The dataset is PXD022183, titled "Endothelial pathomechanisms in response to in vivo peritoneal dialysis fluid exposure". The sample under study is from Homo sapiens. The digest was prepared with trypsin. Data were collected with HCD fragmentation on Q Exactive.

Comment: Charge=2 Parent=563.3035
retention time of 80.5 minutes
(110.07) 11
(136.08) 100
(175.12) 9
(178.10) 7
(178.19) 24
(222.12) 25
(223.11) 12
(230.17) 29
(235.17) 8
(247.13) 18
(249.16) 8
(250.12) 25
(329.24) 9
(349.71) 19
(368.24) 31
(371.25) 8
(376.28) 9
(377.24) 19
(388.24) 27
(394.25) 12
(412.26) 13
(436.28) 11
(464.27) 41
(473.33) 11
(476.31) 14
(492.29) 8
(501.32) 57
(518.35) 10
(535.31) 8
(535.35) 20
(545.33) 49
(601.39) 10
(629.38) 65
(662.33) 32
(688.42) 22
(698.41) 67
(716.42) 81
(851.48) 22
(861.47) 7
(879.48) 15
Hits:
* [TMT6plex]-GTLQSYLD: 0.95
Mods: a TMT 6/10/11-plex tag on the N-terminus
Theoretical neutral mass: 1124.5916 Da
Explained intensity: 55%
Bonds covered: 5 of 7
Protein match: Glycine amidinotransferase, mitochondrial (GATM, P50440)
Position in protein: 416-423
Protein's organism: Homo sapiens
Measured neutral mass: 1124.592 Da
Residues whose order the peaks leave open: G1-T2, L7-D8
Interpreted peaks:
(110.07) 11 ?
(136.08) 100 Imm-Y
(175.12) 9 ?
(178.10) 7 ?
(178.19) 24 ?
(222.12) 25 ?
(223.11) 12 ?
(230.17) 29 tag ion
(235.17) 8 ?
(247.13) 18 y2
(249.16) 8 ?
(250.12) 25 ?
(329.24) 9 ?
(349.71) 19 ?
(368.24) 31 ?
(371.25) 8 ?
(376.28) 9 ?
(377.24) 19 ?
(388.24) 27 b2
(394.25) 12 ?
(412.26) 13 ?
(436.28) 11 ?
(464.27) 41 ?
(473.33) 11 a3
(476.31) 14 ?
(492.29) 8 ?
(501.32) 57 b3
(518.35) 10 ?
(535.31) 8 ?
(535.35) 20 ?
(545.33) 49 ?
(601.39) 10 a4
(629.38) 65 b4
(662.33) 32 ?
(688.42) 22 a5
(698.41) 67 b5-H2O
(716.42) 81 b5
(851.48) 22 a6
(861.47) 7 b6-H2O
(879.48) 15 b6